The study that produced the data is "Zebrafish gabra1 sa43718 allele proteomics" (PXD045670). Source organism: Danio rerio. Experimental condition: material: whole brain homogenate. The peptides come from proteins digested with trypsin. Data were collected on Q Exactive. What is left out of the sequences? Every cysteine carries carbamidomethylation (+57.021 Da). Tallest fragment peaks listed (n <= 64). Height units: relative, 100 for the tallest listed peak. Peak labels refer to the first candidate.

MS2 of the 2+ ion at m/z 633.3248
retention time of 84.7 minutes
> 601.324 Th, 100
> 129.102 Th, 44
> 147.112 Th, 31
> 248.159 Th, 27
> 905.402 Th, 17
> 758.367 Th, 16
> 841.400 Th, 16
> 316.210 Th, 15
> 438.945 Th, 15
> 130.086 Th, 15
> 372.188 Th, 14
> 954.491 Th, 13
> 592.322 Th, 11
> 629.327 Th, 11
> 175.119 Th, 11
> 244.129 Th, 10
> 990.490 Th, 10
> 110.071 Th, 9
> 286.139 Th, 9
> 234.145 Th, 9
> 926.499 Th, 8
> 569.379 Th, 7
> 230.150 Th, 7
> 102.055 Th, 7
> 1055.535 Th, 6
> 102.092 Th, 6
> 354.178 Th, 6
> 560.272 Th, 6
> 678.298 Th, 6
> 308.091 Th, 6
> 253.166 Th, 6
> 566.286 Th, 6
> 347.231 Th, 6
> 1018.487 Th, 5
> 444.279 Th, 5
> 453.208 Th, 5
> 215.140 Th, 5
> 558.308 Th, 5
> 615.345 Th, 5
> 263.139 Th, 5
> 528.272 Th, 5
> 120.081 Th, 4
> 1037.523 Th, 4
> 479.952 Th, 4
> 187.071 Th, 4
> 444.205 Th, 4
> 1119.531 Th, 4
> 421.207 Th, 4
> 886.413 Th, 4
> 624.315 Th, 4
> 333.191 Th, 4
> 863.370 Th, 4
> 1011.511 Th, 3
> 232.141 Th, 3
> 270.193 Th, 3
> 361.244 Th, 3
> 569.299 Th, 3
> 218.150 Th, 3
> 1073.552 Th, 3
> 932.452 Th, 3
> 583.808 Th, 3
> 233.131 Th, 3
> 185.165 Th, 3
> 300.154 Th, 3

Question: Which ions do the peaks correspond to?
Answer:
147.112	y1+ +K
248.159	y2+ +T
361.244	y3+ +L
270.193	b2+ +LR
629.327	b5+ +ETE
758.367	b6+ +E
905.402	b7+ +M[Oxidation]
453.208	b7++
1018.487	b8+ +L
1119.531	b9+ +T
560.272	b9++
129.102	y1-H2O+
130.086	y1-NH3+
230.150	y2-H2O+
444.279	y4-CH4SO+
932.452	y8-CH4SO+
253.166	b2-NH3+
841.400	b7-CH4SO+
444.205	b7-H2O++
954.491	b8-CH4SO+
1055.535	b9-CH4SO+
990.490	a8+
601.324	precursor-CH4SO++
624.315	precursor-H2O++
102.055	imm E

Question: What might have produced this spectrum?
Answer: {"LRETEEM[Oxidation]LTK": 0.99}

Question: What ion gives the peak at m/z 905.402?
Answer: m/z 905.402, ion b7+, the first 7 residues (LRETEEM), charge 1+.